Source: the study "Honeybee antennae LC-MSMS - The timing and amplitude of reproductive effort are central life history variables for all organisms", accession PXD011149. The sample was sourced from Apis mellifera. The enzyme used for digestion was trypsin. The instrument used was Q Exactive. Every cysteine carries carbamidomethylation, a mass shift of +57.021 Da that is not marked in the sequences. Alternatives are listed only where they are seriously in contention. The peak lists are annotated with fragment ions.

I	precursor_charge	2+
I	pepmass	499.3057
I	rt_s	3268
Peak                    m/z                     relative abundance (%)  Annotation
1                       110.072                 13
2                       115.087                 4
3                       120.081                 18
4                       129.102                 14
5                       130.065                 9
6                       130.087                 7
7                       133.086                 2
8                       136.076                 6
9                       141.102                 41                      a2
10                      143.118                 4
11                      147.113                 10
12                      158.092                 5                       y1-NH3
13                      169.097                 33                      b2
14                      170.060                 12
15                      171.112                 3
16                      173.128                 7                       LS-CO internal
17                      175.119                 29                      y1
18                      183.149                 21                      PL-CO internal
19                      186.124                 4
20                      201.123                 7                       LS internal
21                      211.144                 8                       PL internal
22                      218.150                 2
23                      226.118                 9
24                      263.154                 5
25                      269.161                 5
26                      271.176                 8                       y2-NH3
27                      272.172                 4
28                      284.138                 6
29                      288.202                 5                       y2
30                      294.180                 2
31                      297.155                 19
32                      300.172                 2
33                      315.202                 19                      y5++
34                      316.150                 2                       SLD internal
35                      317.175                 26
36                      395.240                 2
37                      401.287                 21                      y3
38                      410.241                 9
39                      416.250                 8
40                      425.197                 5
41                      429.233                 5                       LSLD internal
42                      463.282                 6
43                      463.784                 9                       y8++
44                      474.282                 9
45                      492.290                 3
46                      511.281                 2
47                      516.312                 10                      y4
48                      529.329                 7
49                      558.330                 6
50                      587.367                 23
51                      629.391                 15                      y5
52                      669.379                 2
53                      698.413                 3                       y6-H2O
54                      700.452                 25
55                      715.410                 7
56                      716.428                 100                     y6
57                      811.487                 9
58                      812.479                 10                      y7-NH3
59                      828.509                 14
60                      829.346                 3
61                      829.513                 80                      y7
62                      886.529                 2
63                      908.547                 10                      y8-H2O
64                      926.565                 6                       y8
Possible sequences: {"APLSLDLIR": "very high, 99%"}
Molecular formula: C45H80N12O13
Calculated mass: 996.5968 Da
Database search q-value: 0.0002
From protein: Acyl carrier protein (LOC102654169, A0A7M7IEF5)
Taxon: Apis mellifera
Stretches of unproven order: none